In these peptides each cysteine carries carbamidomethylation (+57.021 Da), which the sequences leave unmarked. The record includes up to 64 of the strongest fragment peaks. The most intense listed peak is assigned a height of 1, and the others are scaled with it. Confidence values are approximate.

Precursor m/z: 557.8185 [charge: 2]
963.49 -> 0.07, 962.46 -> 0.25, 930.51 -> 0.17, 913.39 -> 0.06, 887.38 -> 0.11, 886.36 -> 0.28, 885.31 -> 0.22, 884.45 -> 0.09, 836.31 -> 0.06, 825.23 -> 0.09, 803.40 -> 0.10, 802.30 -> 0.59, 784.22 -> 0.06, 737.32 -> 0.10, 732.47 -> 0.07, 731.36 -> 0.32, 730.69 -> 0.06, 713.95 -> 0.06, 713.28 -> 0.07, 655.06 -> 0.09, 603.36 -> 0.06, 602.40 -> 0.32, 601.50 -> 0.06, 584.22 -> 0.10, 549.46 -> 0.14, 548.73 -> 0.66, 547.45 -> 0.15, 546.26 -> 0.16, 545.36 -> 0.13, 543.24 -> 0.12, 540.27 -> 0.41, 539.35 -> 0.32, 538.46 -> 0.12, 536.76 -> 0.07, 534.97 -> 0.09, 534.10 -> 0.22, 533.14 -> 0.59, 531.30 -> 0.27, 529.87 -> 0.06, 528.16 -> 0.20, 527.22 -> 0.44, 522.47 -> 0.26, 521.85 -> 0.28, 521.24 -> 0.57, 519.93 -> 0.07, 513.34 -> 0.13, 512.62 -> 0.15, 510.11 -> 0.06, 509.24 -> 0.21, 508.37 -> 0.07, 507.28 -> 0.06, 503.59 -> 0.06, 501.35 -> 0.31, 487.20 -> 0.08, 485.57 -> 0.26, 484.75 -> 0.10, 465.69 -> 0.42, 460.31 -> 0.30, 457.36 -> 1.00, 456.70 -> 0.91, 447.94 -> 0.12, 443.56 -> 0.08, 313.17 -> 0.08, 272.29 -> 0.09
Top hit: LAQAEAAGLHK[Label:13C(6)] 99%
Elemental formula: C42[13C]6H81N15O15
Protein match: DNA topoisomerase 2-beta (Top2b, Q64511)
Protein positions: 986-996
Organism: Mus musculus
Peaks accounted for: 460.31 [y4] | 531.30 [y5] | 602.40 [y6] | 731.36 [y7] | 802.30 [y8] | 930.51 [y9] | 465.69 [y9^2] | 501.35 [y10^2] | 313.17 [b3] | 584.22 [b6] | 962.46 [b10] | 713.28 [y7-18] | 913.39 [y9-17] | 513.34 [b5 or y5-18] | 548.73 [parent-18^2] | 603.36 [y6 isotope] | 732.47 [y7 isotope] | 803.40 [y8 isotope] | 963.49 [b10 isotope]

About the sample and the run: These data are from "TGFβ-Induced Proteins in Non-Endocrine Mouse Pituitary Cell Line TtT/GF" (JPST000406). The biological source of the sample is Mus musculus. Sample conditions: strain: TtT/GF; material: cultured cells; silac mix: vehicle (light) and TGFβ (heavy); fraction: fraction 16. Proteolytic enzyme: trypsin. Instrument = LTQ Orbitrap. Low-resolution MS/MS; allow 0.5 m/z on fragment masses.